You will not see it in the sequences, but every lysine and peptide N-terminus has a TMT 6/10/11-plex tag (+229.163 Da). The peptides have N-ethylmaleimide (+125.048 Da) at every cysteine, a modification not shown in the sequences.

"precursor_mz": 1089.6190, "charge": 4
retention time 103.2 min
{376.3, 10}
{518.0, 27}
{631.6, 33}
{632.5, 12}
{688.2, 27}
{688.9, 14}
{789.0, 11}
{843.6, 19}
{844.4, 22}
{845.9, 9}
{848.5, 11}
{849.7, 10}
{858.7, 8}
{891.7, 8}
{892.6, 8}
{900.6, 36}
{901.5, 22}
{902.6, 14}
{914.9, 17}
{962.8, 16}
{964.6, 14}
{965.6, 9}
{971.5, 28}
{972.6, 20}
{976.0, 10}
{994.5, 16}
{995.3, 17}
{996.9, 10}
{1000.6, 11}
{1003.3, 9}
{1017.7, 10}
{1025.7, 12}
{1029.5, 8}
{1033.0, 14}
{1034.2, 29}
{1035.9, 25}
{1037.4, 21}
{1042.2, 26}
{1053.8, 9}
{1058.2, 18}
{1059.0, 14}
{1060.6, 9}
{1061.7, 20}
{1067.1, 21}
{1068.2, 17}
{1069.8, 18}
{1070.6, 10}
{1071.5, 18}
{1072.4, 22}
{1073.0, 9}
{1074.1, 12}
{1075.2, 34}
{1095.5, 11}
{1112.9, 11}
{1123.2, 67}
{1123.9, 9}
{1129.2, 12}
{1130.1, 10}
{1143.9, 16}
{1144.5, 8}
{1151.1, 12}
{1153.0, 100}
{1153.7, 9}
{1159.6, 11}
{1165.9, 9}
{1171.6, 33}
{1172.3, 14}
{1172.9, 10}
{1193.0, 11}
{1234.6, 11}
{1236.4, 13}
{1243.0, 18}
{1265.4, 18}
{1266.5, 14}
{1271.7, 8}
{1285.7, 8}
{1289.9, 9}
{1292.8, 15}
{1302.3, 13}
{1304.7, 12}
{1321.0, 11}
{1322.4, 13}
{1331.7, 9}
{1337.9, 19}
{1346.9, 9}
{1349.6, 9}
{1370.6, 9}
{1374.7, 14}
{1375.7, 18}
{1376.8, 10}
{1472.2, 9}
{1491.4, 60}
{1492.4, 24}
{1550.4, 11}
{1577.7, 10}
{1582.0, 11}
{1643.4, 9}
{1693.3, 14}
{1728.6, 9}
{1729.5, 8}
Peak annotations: 376.3 = y1+, 631.6 = y4+, 843.6 = y6+, 900.6 = y7+, 971.5 = y8+, 1112.9 = y18++, 1321.0 = y22++, 518.0 = b5++, 1375.7 = b8+, 858.7 = b12++, 1123.2 = b17++, 1550.4 = b23++, 1643.4 = b25++, 1693.3 = b26++, 1728.6 = b27++, 1153.0 = b27+++, 1171.6 = b28+++, 632.5 = y4+ isotope, 901.5 = y7+ isotope, 972.6 = y8+ isotope, 1376.8 = b8+ isotope
Best match: KQGFDLN(deam)IPGGEIDTSLKAPDVDVSVAGPDAALK
Confidence: 50%
Runners-up: KQ(deam)GFDLNIPGGEIDTSLKAPDVDVSVAGPDAALK (15%); none of these (35%)
Localization is not certain.

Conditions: Source species: Mus musculus. Enzyme: trypsin. Acquisition: CID on LTQ Orbitrap Velos. Low-resolution MS/MS; allow 0.5 m/z on fragment masses.